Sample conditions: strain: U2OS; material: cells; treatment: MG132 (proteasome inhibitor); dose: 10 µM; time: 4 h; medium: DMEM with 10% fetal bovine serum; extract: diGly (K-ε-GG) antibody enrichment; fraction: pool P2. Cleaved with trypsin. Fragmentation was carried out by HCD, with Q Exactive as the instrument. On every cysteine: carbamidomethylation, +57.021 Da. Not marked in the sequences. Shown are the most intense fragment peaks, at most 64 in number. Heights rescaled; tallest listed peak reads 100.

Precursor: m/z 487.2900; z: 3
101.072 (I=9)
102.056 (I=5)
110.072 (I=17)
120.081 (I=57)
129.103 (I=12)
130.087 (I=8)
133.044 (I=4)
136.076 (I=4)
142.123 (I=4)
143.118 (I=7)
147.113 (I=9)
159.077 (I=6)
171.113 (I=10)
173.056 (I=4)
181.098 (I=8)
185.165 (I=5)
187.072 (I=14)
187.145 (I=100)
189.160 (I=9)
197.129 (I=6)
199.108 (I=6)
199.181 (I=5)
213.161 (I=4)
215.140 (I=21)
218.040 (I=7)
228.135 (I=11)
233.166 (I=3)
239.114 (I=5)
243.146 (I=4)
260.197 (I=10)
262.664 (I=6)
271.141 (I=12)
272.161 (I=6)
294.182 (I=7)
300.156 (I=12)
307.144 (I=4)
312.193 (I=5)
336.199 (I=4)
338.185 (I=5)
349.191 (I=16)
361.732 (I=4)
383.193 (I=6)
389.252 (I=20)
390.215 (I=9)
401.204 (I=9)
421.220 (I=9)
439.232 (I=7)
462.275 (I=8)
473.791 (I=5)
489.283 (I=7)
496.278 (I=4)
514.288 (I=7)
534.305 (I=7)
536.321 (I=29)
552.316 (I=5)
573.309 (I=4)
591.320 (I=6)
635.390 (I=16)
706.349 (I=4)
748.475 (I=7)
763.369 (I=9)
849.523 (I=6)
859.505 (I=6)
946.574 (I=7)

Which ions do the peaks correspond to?
E immonium 102.056
F immonium 120.081
y(1)-H2O 129.103
y(1)-NH3 130.087
int(LG-CO) 143.118
y(1) 147.113
int(GE-CO) 159.077
int(LG) 171.113
int(PT-H2O) 181.098
int(LV-CO) 185.165
int(GE) 187.072
a(2) 187.145
b(2)-H2O 197.129
int(PT) 199.108
int(LV) 213.161
b(2) 215.140
b(3) 272.161
int(IPT-H2O) 294.182
int(LGE) 300.156
int(IPT) 312.193
b(4)-H2O 383.193
y(2) 389.252
int(FK(gg)) 390.215
b(4) 401.204
y(7)++ 473.791
int(VFK(gg)) 489.283
b(5)-H2O 496.278
b(5) 514.288
y(3) 536.321
y(4) 635.390
y(5) 748.475
y(6) 849.523
y(7) 946.574

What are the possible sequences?
- TLGEIPTLVFK(gg)K: 99%

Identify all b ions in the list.
b2, b3, b4 and b5.

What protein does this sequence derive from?
Uncharacterized protein KIAA0232 (KIAA0232, Q92628), residues 773 to 784.

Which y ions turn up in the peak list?
y1, y2, y3, y4, y5, y6 and y7.

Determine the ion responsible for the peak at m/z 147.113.
m/z 147.113 corresponds to y(1), i.e. the last residue (K), charge 1+.